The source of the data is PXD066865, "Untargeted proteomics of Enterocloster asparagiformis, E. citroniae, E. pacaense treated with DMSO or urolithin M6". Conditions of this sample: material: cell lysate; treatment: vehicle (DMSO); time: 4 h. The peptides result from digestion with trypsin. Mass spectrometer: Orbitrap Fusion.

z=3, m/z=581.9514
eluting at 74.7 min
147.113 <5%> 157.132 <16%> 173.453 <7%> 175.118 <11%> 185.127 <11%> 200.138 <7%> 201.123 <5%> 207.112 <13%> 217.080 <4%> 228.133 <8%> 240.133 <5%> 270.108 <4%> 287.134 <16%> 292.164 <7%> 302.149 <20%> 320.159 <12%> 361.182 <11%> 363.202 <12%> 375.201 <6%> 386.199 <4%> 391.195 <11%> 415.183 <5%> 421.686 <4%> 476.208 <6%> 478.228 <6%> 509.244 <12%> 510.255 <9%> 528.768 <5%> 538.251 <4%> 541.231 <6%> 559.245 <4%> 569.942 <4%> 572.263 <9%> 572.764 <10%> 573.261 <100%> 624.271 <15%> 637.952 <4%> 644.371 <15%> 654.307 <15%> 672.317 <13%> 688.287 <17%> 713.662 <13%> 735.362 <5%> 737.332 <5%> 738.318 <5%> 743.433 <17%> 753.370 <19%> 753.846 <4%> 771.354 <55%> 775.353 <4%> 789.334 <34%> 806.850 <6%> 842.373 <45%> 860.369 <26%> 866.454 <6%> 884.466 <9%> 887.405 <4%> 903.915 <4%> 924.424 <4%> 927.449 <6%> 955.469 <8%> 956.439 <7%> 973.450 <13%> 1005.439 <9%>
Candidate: EKDADLVLATDPDADR
Confidence: confident
Formula: C72H118N20O30 | Matched intensity: 46% | Backbone bonds with an ion: 9 of 15 | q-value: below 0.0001 | Precursor neutral mass: 1742.832 Da | Residues whose order the peaks leave open: E1-L6, A14-D15
Peak identities:
147.113 <5%>[unknown] 157.132 <16%>[LA-CO internal] 173.453 <7%>[unknown] 175.118 <11%>[y1] 185.127 <11%>[LA internal] 200.138 <7%>[unknown] 201.123 <5%>[unknown] 207.112 <13%>[unknown] 217.080 <4%>[TD internal] 228.133 <8%>[unknown] 240.133 <5%>[b2-H2O] 270.108 <4%>[unknown] 287.134 <16%>[y5^2] 292.164 <7%>[unknown] 302.149 <20%>[unknown] 320.159 <12%>[unknown] 361.182 <11%>[y3] 363.202 <12%>[unknown] 375.201 <6%>[unknown] 386.199 <4%>[b7^2] 391.195 <11%>[unknown] 415.183 <5%>[DADL internal] 421.686 <4%>[y8-H2O^2] 476.208 <6%>[y4] 478.228 <6%>[y9-H2O^2] 509.244 <12%>[unknown] 510.255 <9%>[unknown] 528.768 <5%>[unknown] 538.251 <4%>[unknown] 541.231 <6%>[unknown] 559.245 <4%>[unknown] 569.942 <4%>[unknown] 572.263 <9%>[unknown] 572.764 <10%>[unknown] 573.261 <100%>[y5] 624.271 <15%>[unknown] 637.952 <4%>[unknown] 644.371 <15%>[unknown] 654.307 <15%>[b6-H2O] 672.317 <13%>[b6] 688.287 <17%>[y6] 713.662 <13%>[unknown] 735.362 <5%>[unknown] 737.332 <5%>[unknown] 738.318 <5%>[unknown] 743.433 <17%>[unknown] 753.370 <19%>[b7-H2O] 753.846 <4%>[unknown] 771.354 <55%>[unknown] 775.353 <4%>[unknown] 789.334 <34%>[y7] 806.850 <6%>[unknown] 842.373 <45%>[unknown] 860.369 <26%>[y8] 866.454 <6%>[b8-H2O] 884.466 <9%>[b8] 887.405 <4%>[unknown] 903.915 <4%>[unknown] 924.424 <4%>[unknown] 927.449 <6%>[unknown] 955.469 <8%>[unknown] 956.439 <7%>[unknown] 973.450 <13%>[y9] 1005.439 <9%>[unknown]